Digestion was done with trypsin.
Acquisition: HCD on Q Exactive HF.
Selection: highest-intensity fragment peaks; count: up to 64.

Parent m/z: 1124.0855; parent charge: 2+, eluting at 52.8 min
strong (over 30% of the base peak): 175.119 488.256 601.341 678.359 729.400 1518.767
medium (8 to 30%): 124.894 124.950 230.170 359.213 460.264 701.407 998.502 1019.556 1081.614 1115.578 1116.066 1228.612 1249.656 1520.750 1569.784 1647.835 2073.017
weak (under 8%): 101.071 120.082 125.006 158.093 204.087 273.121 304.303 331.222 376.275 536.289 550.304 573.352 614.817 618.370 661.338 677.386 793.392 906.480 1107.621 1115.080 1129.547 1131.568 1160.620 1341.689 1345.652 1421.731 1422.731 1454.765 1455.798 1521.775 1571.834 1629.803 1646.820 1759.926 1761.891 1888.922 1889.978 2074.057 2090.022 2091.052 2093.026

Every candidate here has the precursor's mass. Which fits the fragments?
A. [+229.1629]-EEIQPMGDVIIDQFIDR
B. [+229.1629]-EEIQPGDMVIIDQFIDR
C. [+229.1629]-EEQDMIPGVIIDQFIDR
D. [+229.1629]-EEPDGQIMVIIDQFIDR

B; [+229.1629]-EEIQPGDMVIIDQFIDR. b and y ions that find a matching peak: 21 for A, 23 for B, 16 for C and 18 for D.

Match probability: 99%
Labelled peaks:
729.400 → b(4)+
1518.767 → y(13)+
678.359 → y(5)+
175.119 → y(1)+
601.341 → b(3)+
488.256 → b(2)+
998.502 → b(7)+
1249.656 → y(10)+
1115.578 → precursor-NH3++
230.170 → tag ion
359.213 → b(1)+
701.407 → a(4)+
1569.784 → b(12)+
1228.612 → b(9)+
2073.017 → b(16)+
1647.835 → y(14)+ isotope
460.264 → a(2)+
1019.556 → y(8)+
1759.926 → y(15)+
573.352 → a(3)+
1341.689 → b(10)+
906.480 → y(7)+
1646.820 → y(14)+
1629.803 → y(14)-NH3+
661.338 → y(5)-NH3+
1115.080 → precursor-H2O++
793.392 → y(6)+
1422.731 → y(12)+ isotope
331.222 → a(1)+
550.304 → y(4)+
1888.922 → y(16)+
1454.765 → b(11)+
120.082 → Imm-F
1129.547 → b(8)+
1421.731 → y(12)+
158.093 → y(1)-NH3+
273.121 → y(2)-NH3+
101.071 → Imm-Q